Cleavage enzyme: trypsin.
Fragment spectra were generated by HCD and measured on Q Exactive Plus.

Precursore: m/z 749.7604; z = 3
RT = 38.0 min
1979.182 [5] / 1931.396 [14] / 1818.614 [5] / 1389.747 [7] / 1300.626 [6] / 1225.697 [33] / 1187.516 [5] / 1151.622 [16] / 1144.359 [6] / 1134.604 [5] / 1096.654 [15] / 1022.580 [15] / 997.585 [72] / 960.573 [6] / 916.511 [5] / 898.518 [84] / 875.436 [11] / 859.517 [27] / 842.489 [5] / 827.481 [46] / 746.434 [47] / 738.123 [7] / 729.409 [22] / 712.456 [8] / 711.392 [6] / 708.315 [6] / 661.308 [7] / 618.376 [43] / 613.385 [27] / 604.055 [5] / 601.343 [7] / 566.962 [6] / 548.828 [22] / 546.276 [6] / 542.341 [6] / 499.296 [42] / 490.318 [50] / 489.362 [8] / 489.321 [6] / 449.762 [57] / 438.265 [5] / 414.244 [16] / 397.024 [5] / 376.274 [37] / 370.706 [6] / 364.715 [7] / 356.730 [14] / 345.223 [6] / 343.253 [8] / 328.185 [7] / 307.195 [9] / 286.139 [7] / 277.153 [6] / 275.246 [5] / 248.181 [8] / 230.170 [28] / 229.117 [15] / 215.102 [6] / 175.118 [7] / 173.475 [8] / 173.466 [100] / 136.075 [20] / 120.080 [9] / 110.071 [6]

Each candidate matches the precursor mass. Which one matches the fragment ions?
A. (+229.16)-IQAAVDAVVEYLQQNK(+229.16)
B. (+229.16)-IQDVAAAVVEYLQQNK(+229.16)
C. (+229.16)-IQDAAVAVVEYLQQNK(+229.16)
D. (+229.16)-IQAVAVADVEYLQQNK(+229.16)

The answer is A. Match counts for b and y ions: 15 for A, 13 for B, 13 for C and 13 for D.

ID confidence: almost certain
Fragment ions: 376.274 [y1 +K(+229.16)], 490.318 [y2 +N], 618.376 [y3 +Q], 746.434 [y4 +Q], 859.517 [y5 +L], 1022.580 [y6 +Y], 1151.622 [y7 +E], 343.253 [b1 +(+229.16)-I], 613.385 [b4 +QAA], 712.456 [b5 +V], 827.481 [b6 +D], 898.518 [b7 +A], 997.585 [b8 +V], 1096.654 [b9 +V], 1225.697 [b10 +E], 601.343 [y3-NH3], 729.409 [y4-NH3], 842.489 [y5-NH3], 1134.604 [y7-NH3], 215.102 [VD internal], 229.117 [VE internal], 277.153 [YL internal], 286.139 [AVD internal], 328.185 [VVE internal], 136.075 [immonium Y], 230.170 [intact tag]